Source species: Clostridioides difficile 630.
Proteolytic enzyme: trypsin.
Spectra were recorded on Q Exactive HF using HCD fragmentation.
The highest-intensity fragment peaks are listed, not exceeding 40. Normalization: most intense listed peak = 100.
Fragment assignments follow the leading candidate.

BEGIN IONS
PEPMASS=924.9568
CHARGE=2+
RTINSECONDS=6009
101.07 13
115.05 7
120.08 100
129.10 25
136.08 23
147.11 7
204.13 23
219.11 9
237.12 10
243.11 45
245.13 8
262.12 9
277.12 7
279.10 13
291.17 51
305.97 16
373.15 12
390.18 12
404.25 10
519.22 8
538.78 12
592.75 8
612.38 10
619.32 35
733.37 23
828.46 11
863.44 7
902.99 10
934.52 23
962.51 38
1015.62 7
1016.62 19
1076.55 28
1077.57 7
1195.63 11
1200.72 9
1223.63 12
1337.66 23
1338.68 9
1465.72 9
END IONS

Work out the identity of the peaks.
{"101.07": "Q immonium", "120.08": "F immonium", "136.08": "Y immonium", "219.11": "y2-18", "237.12": "y2", "243.11": "int NQ", "245.13": "int PF", "262.12": "int NF", "279.10": "b2", "390.18": "int FNQ", "538.78": "b9(2+)", "619.32": "b5", "733.37": "b12(2+)", "863.44": "b7", "934.52": "a8", "962.51": "b8", "1076.55": "b9", "1195.63": "a10", "1223.63": "b10", "1337.66": "b11", "1465.72": "b12"}

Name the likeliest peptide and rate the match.
YDALRPFVNFNQFAF
How sure: 99%

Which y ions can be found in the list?
y2.

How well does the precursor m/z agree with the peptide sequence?
Expected m/z 924.9570; deviation -0.2 ppm.

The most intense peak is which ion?
The m/z 120.08 peak is F immonium, meaning the immonium ion of phenylalanine.

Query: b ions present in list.
b2, b5, b7, b8, b9, b10, b11 and b12.